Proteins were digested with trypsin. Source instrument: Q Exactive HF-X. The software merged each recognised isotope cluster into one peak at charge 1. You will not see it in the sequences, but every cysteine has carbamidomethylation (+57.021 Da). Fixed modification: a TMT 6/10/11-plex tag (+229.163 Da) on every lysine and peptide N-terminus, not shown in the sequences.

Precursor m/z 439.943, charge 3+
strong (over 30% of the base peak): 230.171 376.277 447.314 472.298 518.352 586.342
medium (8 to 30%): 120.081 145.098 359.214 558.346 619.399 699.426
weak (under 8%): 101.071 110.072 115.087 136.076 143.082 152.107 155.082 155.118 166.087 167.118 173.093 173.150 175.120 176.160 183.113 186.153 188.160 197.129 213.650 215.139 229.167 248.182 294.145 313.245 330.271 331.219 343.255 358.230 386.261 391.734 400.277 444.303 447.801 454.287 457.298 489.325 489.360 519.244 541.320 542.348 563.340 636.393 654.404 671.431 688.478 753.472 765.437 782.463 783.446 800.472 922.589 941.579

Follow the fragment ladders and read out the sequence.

Neutral mass 1316.807 Da (precursor m/z 439.943, 3+).

Reading the y ions from the C-terminus, with water plus a proton (19.018) as the start:
y1 376.277: +357.259 = K(+229.16)
y2 447.314: +71.037 = A
y3 518.352: +71.038 = A
y4 619.399: +101.047 = T
Mass difference, last y ion to MH+: 698.42 = a stretch of undetermined residues

b series, N-terminal end first, starting from the mass of a proton (1.007):
b1 359.214: +358.207 = E with the terminal +229.16
b2 472.298: +113.084 = L/I
b3 586.342: +114.044 = N
b4 699.426: +113.084 = L/I
b5 800.472: +101.046 = T
Gap from the last b ion to MH+ - H2O: 499.33 = a stretch of undetermined residues

Peptide matched to the spectrum: ELNITAAK, computed mass 1316.807 Da. The steps do not tell L from I, so the letters chosen there are not shown by the ladders.

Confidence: 99%
Fragment assignments: b3+ at 586.342, y2+ at 447.314, y3+ at 518.352, y1+ at 376.277, tag ion at 230.171, b2+ at 472.298, b1+ at 359.214, a3+ at 558.346, y4+ at 619.399, b4+ at 699.426, internal TA-CO at 145.098, a4+ at 671.431, a1+ at 331.219, a2+ at 444.303, internal TA at 173.093, b5-H2O+ at 782.463, b5-NH3+ at 783.446, internal AA-CO at 115.087, b5+ at 800.472, internal IT-H2O at 197.129, internal TA-H2O at 155.082, internal IT at 215.139, internal AA at 143.082, y5-NH3++ at 358.230, b2-H2O+ at 454.287